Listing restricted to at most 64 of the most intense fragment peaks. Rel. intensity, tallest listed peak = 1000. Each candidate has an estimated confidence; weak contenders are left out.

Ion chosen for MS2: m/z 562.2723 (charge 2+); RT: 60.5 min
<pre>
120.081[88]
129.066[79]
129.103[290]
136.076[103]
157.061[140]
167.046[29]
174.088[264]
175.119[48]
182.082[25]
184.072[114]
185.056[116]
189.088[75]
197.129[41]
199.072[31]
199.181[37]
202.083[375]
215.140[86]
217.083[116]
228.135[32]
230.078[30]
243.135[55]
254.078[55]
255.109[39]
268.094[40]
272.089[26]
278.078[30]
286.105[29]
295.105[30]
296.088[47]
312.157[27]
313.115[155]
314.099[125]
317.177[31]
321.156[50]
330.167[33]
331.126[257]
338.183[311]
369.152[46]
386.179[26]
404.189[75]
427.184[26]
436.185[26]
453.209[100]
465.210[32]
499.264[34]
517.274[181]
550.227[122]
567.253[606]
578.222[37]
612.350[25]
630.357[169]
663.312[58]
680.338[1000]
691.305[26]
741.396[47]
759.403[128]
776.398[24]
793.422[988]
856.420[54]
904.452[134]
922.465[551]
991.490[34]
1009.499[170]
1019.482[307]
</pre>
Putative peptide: NSELLNDRY
Estimated probability: 0.99
Modifications: none
Calculated monoisotopic mass: 1122.5306 Da
Backbone bonds with an ion: 8 of 8
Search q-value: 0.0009
Protein match: Myosin-14 (MYH14, Q7Z406)
Observed mass: 1122.530 Da
Order not shown by the fragments: none
Assigned peaks: 680.338 y5, 793.422 y6, 567.253 y4, 922.465 y7, 202.083 b2, 338.183 y2, 174.088 a2, 331.126 b3, 1009.499 y8, 313.115 b3-H2O, 904.452 y7-H2O, 314.099 b3-NH3, 550.227 y4-NH3, 185.056 b2-NH3, 217.083 internal SE, 184.072 b2-H2O, 136.076 imm(Y), 453.209 y3, 215.140 internal EL-CO, 189.088 internal SE-CO, 663.312 y5-NH3, 243.135 internal EL, 321.156 y2-NH3, 499.264 internal LNDR, 991.490 y8-H2O, 330.167 internal SEL, 228.135 internal LN, 199.072 internal SE-H2O, 230.078 internal ND, 312.157 internal SEL-H2O, 436.185 y3-NH3, 427.184 b4-NH3, 386.179 internal NDR, 182.082 y1, 776.398 y6-NH3

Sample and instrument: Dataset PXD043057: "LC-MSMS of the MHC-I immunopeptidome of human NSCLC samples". Species sampled: Homo sapiens. Proteogenomic study of the MHC class I immunopeptidome of primary non-small cell lung cancer tumors, using sample-specific RNA-seq databases to identify MHC I-associated peptides and classify them as mutated or unmutated tumor antigens. All runs are tumor samples from individual patients, some injected twice, with no treatment or control groups. Sample details: material: lung tumor tissue; clinical group: non-small cell lung carcinoma; extract: MHC class I immunoprecipitation (W6/32), eluted peptides. Peptides analyzed as is, no protease digest. Mass spectrometer used: orbitrap.